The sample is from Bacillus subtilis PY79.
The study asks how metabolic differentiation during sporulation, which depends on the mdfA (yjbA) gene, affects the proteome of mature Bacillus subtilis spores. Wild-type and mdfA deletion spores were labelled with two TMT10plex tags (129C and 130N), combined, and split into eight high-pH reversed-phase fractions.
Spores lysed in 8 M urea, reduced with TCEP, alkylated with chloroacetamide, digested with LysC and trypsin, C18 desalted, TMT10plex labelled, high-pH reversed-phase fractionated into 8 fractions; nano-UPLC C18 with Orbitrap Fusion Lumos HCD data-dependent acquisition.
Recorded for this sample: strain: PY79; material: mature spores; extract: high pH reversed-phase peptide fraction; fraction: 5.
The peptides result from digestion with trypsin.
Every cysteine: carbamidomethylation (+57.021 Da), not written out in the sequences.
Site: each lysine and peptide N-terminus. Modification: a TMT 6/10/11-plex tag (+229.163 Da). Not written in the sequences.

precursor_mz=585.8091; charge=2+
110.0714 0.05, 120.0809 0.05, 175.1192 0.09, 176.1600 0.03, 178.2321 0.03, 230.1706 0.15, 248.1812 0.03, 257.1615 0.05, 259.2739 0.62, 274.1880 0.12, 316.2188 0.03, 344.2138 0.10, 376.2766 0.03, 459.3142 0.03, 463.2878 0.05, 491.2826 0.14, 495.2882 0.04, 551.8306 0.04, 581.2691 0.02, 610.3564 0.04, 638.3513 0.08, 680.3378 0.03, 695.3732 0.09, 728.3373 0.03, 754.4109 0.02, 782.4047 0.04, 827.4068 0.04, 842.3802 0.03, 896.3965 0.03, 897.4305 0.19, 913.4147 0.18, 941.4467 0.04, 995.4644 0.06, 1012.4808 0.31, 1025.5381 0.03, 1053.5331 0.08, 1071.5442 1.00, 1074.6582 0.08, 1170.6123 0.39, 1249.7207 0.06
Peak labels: 274.19 = y2 +RV, 680.34 = y6, 827.41 = y7 +F, 344.21 = b1 +N, 491.28 = b2 +F, 638.35 = b3 +F, 695.37 = b4 +G, 782.40 = b5 +S, 897.43 = b6 +D, 1053.53 = b7 +R, 257.16 = y2-NH3, 316.22 = a1, 463.29 = a2, 610.36 = a3, 754.41 = a5, 1025.54 = a7, 1170.61 = precursor, 120.08 = imm. F, 230.17 = whole tag
Hits:
1) NFFGSDRV (secure)
PTMs: only the fixed ones
Monoisotopic mass: 1169.6032 Da
Matched intensity: 38%
Source protein: Succinate dehydrogenase iron-sulfur subunit (sdhB, P08066)
Protein's organism: Bacillus subtilis
Measured neutral mass: 1169.604 Da
Order taken from the database: none